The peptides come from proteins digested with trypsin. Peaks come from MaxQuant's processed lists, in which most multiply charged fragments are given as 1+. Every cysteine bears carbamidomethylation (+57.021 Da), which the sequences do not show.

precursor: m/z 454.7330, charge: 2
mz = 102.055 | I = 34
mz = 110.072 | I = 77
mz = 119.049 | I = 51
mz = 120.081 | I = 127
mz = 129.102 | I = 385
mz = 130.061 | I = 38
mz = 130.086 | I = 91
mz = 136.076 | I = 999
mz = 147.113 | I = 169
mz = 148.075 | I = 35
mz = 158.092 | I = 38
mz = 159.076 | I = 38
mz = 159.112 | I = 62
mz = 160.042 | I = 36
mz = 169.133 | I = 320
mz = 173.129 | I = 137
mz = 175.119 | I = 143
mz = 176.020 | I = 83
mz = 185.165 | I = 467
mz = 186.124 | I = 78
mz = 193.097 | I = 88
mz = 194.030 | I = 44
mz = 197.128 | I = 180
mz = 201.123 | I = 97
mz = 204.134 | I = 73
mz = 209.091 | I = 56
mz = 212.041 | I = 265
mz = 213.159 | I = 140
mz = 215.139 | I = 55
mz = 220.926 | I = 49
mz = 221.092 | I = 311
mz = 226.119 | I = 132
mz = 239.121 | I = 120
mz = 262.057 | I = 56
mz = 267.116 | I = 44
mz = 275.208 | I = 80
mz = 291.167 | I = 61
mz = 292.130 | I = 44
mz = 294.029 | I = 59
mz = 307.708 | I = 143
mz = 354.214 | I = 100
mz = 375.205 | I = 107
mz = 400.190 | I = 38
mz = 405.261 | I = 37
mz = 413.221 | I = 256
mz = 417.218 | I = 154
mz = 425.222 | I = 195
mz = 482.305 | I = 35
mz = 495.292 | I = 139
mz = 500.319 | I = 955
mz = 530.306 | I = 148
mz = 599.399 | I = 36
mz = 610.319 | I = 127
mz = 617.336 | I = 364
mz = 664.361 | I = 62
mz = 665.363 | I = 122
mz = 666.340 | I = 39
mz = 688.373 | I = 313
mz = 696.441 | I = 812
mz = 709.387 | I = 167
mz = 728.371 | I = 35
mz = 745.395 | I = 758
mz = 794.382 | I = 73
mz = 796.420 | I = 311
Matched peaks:
175.12	y1 +R
417.22	y3 +NQ
530.31	y4 +L
617.34	y5 +S
688.37	y6 +A
745.40	y7 +G
221.09	b2 +YG
292.13	b3 +A
158.09	y1-NH3
400.19	y3-NH3
728.37	y7-NH3
193.10	a2
136.08	imm(Y)
Likeliest peptide: YGASLNQR
Confidence: 99%
Could also be: none close
Modifications: none
Chemical formula: C38H61N13O13
Calculated monoisotopic mass: 907.4512 Da
Precursor mass error: +0.3 ppm
Intensity explained: 32%
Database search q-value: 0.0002